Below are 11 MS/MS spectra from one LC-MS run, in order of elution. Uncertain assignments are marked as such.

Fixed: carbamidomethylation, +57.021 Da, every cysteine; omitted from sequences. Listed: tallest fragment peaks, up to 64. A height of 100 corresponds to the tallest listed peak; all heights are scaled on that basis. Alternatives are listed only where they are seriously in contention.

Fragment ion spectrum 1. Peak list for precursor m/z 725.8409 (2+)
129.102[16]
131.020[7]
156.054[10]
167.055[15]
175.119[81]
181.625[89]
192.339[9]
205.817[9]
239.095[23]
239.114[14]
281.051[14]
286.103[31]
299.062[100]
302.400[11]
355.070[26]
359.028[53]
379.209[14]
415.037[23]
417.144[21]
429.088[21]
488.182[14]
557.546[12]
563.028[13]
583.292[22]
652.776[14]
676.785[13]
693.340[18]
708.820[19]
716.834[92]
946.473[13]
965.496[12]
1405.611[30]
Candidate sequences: unidentified

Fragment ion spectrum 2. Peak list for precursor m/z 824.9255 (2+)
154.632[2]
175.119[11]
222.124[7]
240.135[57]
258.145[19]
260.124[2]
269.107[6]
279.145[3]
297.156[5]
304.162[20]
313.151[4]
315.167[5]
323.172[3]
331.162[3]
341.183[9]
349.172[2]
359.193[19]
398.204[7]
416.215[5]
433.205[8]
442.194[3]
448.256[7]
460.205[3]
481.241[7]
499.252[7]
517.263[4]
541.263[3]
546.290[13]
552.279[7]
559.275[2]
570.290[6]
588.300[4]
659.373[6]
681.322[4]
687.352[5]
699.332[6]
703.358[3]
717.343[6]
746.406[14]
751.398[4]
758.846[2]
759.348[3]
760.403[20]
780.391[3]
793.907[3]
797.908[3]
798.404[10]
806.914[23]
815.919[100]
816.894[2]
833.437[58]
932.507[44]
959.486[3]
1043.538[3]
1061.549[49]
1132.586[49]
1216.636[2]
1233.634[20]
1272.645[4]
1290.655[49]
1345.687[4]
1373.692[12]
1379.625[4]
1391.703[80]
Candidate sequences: unknown

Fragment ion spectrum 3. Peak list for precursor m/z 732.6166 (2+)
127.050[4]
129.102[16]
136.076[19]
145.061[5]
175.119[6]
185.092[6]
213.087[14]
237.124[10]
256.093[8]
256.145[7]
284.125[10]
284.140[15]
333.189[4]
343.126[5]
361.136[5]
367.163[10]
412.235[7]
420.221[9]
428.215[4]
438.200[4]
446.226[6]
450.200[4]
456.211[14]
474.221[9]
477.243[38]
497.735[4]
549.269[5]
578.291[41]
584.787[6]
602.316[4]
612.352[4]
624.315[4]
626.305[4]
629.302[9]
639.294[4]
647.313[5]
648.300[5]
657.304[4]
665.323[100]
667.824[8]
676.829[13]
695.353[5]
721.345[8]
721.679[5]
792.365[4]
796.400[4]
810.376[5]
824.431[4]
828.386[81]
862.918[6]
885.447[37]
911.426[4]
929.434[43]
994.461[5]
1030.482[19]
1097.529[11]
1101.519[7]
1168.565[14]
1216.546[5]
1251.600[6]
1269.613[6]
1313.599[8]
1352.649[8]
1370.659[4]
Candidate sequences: not identified
Several fragments fit a peptide of similar m/z: GSESLKPWPDATTYSTGSASR (3+, m/z 733.35): b2 145.061, y1 175.119, y3 333.189, b4 361.136, y4 420.221, b5 474.221, y5 477.243, y6 578.291, b6 602.316, y7 665.323, y8 828.386, b8 885.447, y9 929.434, y10 1030.482, b10 1097.529, y11 1101.519, b11 1168.565, y12 1216.546, b12 1269.613, y13 1313.599, b13 1370.659

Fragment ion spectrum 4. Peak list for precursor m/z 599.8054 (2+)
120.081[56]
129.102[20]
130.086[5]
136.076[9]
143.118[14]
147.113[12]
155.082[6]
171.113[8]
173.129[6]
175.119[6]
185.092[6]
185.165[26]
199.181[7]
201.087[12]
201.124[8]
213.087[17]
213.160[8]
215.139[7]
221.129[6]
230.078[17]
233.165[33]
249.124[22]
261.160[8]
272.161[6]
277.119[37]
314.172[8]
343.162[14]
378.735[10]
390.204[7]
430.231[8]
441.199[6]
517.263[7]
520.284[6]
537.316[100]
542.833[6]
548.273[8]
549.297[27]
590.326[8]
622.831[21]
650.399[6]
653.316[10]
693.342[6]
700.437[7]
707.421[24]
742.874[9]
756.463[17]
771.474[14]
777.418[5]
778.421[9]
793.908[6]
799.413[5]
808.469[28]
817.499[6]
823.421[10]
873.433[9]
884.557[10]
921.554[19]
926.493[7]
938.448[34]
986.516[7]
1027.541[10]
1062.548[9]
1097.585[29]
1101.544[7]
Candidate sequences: none found

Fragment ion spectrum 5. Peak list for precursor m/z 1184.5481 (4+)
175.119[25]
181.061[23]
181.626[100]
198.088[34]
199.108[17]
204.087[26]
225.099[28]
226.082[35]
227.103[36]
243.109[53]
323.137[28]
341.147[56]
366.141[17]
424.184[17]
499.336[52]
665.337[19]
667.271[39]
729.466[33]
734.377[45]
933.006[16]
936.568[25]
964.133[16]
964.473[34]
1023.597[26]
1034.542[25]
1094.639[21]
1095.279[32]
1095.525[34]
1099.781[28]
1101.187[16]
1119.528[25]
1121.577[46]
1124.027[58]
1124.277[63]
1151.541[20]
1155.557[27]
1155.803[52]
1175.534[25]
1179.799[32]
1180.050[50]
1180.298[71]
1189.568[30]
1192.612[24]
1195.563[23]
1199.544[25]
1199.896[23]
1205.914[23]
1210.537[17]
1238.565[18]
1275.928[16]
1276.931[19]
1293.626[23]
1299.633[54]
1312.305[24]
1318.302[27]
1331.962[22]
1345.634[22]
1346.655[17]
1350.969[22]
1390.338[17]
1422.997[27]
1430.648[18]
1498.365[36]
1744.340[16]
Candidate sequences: no confident match

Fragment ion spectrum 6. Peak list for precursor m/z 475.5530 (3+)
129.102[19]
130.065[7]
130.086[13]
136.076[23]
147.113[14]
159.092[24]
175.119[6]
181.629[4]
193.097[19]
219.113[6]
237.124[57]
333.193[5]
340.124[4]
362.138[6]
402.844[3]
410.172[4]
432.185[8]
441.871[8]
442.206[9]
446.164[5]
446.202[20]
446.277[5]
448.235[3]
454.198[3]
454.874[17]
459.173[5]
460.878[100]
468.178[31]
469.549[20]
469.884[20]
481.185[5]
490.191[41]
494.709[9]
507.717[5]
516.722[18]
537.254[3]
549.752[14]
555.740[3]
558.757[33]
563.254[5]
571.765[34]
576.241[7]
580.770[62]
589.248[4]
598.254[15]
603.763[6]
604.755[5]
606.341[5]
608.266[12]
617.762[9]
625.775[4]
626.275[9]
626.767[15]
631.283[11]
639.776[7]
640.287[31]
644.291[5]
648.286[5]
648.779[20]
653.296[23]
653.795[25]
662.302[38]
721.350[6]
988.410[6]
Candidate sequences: none found

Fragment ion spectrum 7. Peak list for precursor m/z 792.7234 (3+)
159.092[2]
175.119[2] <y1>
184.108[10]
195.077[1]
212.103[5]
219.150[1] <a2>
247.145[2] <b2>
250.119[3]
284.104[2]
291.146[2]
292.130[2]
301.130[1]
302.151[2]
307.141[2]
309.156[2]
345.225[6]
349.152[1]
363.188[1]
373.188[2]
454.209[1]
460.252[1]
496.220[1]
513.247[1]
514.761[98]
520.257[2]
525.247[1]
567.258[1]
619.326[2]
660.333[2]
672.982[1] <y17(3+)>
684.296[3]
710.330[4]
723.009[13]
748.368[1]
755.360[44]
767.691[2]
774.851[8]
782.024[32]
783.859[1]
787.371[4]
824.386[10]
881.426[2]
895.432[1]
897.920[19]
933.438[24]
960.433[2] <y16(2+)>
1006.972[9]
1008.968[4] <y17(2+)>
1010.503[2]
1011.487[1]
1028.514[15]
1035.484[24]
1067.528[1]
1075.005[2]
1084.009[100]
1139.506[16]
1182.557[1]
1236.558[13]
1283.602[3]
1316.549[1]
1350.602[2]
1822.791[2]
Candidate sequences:
1) VFLPMDVCVQHGVSQEDFLR, 60%
Probable co-eluting peptide: NPPGFAFVEFEDPRDAEDAVR (3+, m/z 793.38): b2 212.103, b3 309.156, y3 345.225, y4 460.252, b5 513.247, y6 660.333, y9 1028.514, b12 1350.602

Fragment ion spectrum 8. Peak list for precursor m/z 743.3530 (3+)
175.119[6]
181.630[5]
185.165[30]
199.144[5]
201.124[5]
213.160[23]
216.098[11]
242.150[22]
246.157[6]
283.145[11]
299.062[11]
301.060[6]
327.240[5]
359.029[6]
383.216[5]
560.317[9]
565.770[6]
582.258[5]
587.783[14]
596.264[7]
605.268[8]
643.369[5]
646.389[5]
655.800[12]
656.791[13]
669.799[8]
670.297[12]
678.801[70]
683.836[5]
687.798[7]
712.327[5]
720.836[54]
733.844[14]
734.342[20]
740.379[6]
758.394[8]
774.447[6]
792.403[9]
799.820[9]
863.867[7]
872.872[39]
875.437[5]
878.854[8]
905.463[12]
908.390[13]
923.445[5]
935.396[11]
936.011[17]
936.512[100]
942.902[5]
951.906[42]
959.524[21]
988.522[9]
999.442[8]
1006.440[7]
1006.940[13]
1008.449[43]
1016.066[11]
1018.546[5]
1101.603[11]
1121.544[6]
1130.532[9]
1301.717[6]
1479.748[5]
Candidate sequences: none found

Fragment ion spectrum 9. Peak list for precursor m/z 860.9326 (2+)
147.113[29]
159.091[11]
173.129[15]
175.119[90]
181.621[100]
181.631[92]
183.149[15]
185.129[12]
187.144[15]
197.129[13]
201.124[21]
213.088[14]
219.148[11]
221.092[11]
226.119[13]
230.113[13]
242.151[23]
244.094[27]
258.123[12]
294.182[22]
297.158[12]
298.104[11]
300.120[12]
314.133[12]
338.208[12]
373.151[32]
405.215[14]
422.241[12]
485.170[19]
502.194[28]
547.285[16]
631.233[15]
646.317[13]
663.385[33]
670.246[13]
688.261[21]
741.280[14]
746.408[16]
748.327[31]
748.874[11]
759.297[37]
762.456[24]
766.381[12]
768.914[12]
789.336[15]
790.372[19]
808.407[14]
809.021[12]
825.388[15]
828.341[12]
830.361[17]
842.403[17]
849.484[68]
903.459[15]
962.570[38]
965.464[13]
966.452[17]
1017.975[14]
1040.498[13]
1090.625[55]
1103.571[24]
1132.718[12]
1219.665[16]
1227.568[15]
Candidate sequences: unassigned

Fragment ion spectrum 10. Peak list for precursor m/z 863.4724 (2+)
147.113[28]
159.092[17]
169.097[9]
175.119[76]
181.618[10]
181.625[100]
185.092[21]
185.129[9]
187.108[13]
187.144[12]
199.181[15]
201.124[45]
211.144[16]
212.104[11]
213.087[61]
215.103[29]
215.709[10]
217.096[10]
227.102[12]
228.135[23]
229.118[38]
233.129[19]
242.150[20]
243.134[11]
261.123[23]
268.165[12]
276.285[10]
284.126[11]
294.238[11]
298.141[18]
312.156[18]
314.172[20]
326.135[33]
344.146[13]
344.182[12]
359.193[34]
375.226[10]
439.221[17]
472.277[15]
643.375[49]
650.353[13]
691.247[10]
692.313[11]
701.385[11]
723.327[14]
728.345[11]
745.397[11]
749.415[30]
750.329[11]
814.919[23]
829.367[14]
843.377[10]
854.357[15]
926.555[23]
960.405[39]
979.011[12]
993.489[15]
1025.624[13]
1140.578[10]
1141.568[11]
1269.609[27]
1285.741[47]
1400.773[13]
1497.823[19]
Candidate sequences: unknown

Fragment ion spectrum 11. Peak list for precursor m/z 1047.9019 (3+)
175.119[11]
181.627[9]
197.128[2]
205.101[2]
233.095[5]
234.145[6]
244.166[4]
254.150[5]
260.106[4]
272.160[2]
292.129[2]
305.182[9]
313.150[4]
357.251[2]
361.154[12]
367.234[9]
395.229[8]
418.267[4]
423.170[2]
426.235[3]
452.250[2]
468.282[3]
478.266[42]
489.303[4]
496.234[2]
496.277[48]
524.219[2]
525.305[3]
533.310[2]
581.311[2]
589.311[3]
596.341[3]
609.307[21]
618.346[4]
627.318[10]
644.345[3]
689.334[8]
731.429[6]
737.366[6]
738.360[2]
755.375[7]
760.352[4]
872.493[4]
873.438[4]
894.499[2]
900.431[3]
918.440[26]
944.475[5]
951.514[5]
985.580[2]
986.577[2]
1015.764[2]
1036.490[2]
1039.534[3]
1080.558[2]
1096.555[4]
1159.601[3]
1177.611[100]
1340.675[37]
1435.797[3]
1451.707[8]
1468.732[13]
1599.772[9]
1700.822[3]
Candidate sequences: none found

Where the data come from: The sample is from Cricetulus griseus. A non-antibody-producing CHO-K1GS cell line was grown in shake flasks to compare the proteome of exponential and stationary growth phases. Cells were harvested at 96 h (exponential, n = 4 flasks) and at 168 h (stationary, n = 4 flasks) after seeding. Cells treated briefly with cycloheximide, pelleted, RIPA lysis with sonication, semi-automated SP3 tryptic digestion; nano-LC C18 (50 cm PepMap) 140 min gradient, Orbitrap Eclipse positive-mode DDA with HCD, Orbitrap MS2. Conditions of this sample: strain: CHO-K1GS (non-antibody producing); material: cell pellet; medium: CD FortiCHO with 4 mM L-glutamine; treatment: cycloheximide before harvest; dose: 100 µg/ml for 5 min; time: 96 h (exponential phase). The protein sample was treated with trypsin for digestion. Setup: Orbitrap Eclipse, HCD.